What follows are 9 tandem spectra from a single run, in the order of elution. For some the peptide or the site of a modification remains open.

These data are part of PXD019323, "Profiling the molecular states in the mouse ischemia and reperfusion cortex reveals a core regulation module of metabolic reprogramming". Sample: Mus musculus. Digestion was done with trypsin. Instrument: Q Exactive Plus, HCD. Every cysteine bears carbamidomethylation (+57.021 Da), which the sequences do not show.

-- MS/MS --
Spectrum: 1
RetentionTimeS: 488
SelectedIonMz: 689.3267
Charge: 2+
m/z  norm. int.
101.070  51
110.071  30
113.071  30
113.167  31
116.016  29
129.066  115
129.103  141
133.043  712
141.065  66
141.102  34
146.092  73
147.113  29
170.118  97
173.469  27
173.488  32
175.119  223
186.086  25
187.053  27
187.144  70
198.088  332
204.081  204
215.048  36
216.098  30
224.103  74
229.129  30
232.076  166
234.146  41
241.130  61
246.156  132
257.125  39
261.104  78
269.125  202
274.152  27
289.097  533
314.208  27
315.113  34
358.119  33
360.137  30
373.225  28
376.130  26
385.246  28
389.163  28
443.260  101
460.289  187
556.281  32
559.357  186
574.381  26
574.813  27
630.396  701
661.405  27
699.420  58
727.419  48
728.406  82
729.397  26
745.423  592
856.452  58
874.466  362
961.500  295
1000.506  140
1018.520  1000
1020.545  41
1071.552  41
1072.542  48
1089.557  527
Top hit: GACAGSEDAVK(hib)AR
Reliability: 90%
What each peak is:
ion	m/z
a2	101.070
b2	129.066
imm(C(cam))	133.043
y1	175.119
int. AGS-H2O	198.088
int. AC-CO	204.081
int. AGS	216.098
y2-NH3	229.129
int. AC	232.076
y2	246.156
a3	261.104
b3	289.097
int. VK(hib)	314.208
b4	360.137
int. CAGS	376.130
int. AVK(hib)	385.246
y3-NH3	443.260
y3	460.289
y4	559.357
y5	630.396
y6-H2O	727.419
y6	745.423
y7-H2O	856.452
y7	874.466
y8	961.500
y9-H2O	1000.506
y9	1018.520
y10-H2O	1071.552
y10	1089.557

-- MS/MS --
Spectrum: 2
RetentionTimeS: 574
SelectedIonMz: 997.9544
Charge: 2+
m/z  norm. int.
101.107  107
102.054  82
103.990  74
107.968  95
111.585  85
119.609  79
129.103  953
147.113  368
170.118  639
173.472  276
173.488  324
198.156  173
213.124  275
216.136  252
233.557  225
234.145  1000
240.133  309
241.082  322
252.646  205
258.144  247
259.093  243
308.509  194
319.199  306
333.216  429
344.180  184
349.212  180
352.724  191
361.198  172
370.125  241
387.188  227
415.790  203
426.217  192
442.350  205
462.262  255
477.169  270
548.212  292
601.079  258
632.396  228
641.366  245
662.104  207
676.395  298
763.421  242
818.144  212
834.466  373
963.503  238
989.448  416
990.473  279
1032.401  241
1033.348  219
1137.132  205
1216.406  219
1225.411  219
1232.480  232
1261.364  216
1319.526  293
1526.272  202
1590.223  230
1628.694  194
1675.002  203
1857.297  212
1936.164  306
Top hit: KEEEEEEEEASK(hib)EVSK
Reliability: 90%
What each peak is:
ion	m/z
a1	101.107
imm(E)	102.054
y1-H2O	129.103
y1	147.113
y2-H2O	216.136
y2	234.145
b2-H2O	240.133
b2	258.144
y3	333.216
b3	387.188
y4	462.262
y5	676.395
y6	763.421
y7	834.466
y8	963.503
prec-NH3++	989.448
b8	1032.401
b10	1232.480
b11	1319.526

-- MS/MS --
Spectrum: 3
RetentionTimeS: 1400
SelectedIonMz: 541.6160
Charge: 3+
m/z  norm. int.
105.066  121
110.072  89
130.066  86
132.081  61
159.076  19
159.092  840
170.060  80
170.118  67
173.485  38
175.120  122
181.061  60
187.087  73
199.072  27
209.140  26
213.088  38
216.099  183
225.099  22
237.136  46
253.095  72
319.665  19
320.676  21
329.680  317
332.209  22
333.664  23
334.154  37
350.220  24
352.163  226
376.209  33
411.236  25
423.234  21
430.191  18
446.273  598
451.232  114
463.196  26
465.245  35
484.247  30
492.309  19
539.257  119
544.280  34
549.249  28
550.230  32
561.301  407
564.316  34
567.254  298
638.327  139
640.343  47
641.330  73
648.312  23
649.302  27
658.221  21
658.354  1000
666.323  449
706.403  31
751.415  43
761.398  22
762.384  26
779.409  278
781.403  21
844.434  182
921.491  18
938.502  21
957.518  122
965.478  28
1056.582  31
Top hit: SQVDHVIWPDGK(hib)R
Reliability: 90%
What each peak is:
ion	m/z
imm(H)	110.072
imm(W)	159.092
y1	175.120
b2-NH3	199.072
int. HV-CO	209.140
int. PD	213.088
b2	216.099
int. DH-CO	225.099
int. HV	237.136
int. DH	253.095
y5-H2O++	320.676
y5++	329.680
b6++	333.664
int. HVI	350.220
int. VDH	352.163
b4	430.191
y3	446.273
int. VDHV	451.232
int. DHVI	465.245
a5	539.257
b5-NH3	550.230
y4	561.301
b5	567.254
a6	638.327
y5-H2O	640.343
y5-NH3	641.330
b6-H2O	648.312
b6-NH3	649.302
y5	658.354
b6	666.323
a7	751.415
b7-H2O	761.398
b7-NH3	762.384
b7	779.409
y6	844.434
y7	957.518
b8	965.478
y8	1056.582

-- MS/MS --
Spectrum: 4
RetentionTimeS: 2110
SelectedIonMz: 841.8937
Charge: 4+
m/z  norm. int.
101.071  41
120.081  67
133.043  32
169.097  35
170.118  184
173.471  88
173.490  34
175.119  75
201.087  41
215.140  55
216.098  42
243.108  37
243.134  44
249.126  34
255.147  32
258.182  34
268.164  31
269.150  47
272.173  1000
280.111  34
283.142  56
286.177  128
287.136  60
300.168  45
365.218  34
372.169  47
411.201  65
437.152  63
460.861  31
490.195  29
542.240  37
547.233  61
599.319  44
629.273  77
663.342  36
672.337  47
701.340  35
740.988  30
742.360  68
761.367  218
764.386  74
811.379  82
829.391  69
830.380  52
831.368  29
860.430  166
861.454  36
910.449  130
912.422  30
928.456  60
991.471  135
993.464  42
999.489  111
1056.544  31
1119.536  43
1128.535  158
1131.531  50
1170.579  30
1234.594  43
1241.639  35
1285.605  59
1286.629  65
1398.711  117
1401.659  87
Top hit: AYHEQLSVAEITNACFEPANQMVK(hib)CDPR
Reliability: 90%
What each peak is:
ion	m/z
imm(Q)	101.071
imm(F)	120.081
imm(C(cam))	133.043
int. PA	169.097
y1	175.119
int. AE	201.087
int. IT	215.140
int. TN	216.098
int. NQ	243.108
int. EI	243.134
y2-NH3	255.147
y2	272.173
int. PAN	283.142
int. TNA	287.136
b3	372.169
int. PANQ	411.201
int. CFE	437.152
int. PANQM	542.240
y4	547.233
b5	629.273
y11++	701.340
b6	742.360
y5	761.367
b14++	764.386
b7-H2O	811.379
b7	829.391
y13-H2O++	830.380
y6	860.430
b8-H2O	910.449
b8	928.456
y7	991.471
b25+++	993.464
b9	999.489
y8	1119.536
b10	1128.535
b11	1241.639
y10-H2O	1286.629
y11	1401.659

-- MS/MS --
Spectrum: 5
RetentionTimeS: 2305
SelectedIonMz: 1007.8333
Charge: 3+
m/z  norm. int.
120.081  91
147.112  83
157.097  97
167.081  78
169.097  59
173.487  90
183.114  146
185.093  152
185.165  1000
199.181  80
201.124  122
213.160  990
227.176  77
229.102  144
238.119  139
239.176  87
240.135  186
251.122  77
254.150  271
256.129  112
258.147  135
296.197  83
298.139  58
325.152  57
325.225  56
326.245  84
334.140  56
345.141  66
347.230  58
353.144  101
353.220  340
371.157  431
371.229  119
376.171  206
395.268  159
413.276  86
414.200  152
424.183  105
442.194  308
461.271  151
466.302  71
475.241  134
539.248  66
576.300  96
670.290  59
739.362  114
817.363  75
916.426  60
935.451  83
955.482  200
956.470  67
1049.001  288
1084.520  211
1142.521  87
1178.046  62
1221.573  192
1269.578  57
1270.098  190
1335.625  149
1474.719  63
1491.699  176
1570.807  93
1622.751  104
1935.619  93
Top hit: VIISAPSADAPMFVMGVNH(ox)EK(lac)YDNSLK
Reliability: 40%
Other candidates: anything else, probability 60%
What each peak is:
ion	m/z
imm(F)	120.081
y1	147.112
int. GV	157.097
int. PS-H2O	167.081
int. AP	169.097
int. IS-H2O	183.114
int. PS	185.093
a2	185.165
int. II-CO	199.181
int. IS	201.124
b2	213.160
int. II	227.176
int. PM	229.102
int. SAP-H2O	238.119
int. SAP	256.129
b3	326.245
int. SADA	345.141
y3	347.230
int. PSAD	371.157
int. PMF	376.171
b4-H2O	395.268
b4	413.276
int. PSADA	442.194
y4	461.271
b5-H2O	466.302
int. PMFV	475.241
int. PSADAP	539.248
y5	576.300
y6	739.362
y17++	1049.001
y18++	1084.520
y9	1221.573
y22++	1269.578
y10	1335.625
y12	1491.699
y13	1622.751

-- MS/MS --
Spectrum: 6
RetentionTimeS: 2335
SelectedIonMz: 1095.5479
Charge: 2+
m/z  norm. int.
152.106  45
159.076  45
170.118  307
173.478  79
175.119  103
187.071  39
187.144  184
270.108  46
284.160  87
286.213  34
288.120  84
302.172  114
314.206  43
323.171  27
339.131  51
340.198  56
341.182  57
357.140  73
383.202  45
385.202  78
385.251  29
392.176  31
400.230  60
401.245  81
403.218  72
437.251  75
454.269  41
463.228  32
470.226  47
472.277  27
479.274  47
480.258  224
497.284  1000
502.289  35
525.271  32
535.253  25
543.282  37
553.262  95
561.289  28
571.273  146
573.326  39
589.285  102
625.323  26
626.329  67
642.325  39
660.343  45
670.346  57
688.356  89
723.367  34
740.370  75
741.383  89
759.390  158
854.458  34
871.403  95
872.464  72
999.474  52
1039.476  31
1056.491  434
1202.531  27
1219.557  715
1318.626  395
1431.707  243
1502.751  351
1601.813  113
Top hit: DATSK(hib)VALVYGQMNEPPGAR
Reliability: 90%
What each peak is:
ion	m/z
a2	159.076
y1	175.119
b2	187.071
b3-H2O	270.108
int. SK(hib)-H2O	284.160
int. K(hib)V-CO	286.213
b3	288.120
int. SK(hib)	302.172
int. K(hib)V	314.206
int. PPGA	323.171
b4-H2O	357.140
y4-NH3	383.202
y4	400.230
int. TSK(hib)	403.218
int. SK(hib)VA	472.277
y5-NH3	480.258
y5	497.284
int. TSK(hib)V	502.289
a5	561.289
b5-H2O	571.273
b5	589.285
y6	626.329
b12++	660.343
b6-H2O	670.346
b6	688.356
y7	740.370
b7-H2O	741.383
b7	759.390
b8-H2O	854.458
y8	871.403
y9	999.474
y10-NH3	1039.476
y10	1056.491
y11-NH3	1202.531
y11	1219.557
y12	1318.626
y13	1431.707
y14	1502.751
y15	1601.813

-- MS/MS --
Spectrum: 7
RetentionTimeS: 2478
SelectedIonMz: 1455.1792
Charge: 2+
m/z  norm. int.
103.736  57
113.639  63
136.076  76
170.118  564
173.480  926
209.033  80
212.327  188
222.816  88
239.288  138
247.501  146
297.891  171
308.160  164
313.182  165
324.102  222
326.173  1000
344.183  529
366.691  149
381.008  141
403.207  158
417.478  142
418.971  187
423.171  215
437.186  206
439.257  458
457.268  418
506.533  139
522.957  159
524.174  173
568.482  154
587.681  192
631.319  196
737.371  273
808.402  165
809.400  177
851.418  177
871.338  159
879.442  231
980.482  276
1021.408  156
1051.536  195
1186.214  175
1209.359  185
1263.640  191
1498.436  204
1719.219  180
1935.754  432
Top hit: EK(hib)LCYVALDFEQEM(ox)ATAASSSSLEK
Reliability: 35%
Other candidates: anything else, probability 65%
What each peak is:
ion	m/z
imm(Y)	136.076
b2-H2O	326.173
b2	344.183
int. CYV	423.171
int. LCY	437.186
b3-H2O	439.257
b3	457.268
y7	737.371
y8	808.402
b6	879.442
y10	980.482
y11	1051.536

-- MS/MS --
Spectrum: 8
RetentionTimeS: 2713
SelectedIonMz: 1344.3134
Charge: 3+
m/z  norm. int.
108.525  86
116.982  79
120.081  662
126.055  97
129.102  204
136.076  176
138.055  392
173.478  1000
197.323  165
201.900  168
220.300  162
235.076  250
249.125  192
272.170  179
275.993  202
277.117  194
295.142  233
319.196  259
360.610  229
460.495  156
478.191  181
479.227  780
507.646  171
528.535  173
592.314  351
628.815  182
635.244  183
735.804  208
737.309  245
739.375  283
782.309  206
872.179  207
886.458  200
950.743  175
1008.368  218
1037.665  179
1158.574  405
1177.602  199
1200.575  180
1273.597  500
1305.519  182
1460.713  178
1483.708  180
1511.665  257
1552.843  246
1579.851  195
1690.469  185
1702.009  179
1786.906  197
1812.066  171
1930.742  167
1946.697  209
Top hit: FEDENFILK(hib)HTGPGILSM(ox)ANAGPNTN(deam)GSQFFICTAK as its M+1 isotope
Reliability: 40%
Other candidates: anything else, probability 60%
What each peak is:
ion	m/z
imm(F)	120.081
y1-H2O	129.102
a2	249.125
b2	277.117
y3	319.196
y4	479.227
y5	592.314
y6	739.375
b6	782.309
y7	886.458
y10	1158.574
y11	1273.597
b11	1460.713

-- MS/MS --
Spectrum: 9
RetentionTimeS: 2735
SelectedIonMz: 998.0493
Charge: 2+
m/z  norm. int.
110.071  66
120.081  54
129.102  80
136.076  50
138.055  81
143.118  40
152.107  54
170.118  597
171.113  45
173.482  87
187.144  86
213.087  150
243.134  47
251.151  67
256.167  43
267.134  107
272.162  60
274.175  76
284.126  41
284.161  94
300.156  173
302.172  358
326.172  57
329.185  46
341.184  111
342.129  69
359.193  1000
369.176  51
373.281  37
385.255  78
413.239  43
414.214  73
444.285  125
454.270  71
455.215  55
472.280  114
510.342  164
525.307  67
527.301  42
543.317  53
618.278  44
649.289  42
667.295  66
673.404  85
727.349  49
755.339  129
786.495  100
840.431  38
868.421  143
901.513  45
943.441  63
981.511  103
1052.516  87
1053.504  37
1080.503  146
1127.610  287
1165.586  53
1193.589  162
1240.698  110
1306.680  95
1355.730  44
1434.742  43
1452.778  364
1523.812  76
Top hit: SK(hib)GLAPDLPEDLYHLIK
Reliability: 90%
What each peak is:
ion	m/z
imm(H)	110.071
y1-H2O	129.102
imm(Y)	136.076
int. GL-CO	143.118
int. GL	171.113
int. PD	213.087
int. HL	251.151
int. K(hib)G	272.162
a2	274.175
int. APD	284.126
b2-H2O	284.161
b2	302.172
int. PDL	326.172
b3-H2O	341.184
int. PED	342.129
b3	359.193
y3	373.281
int. LYH	414.214
a4	444.285
b4-H2O	454.270
int. DLPE	455.215
b4	472.280
y4	510.342
b5-H2O	525.307
int. LYHL	527.301
b5	543.317
int. PEDLY	618.278
int. PDLPED	667.295
y5	673.404
int. PEDLYH	755.339
y6	786.495
y7	901.513
y9	1127.610
y10	1240.698
y11	1355.730
y12	1452.778
y13	1523.812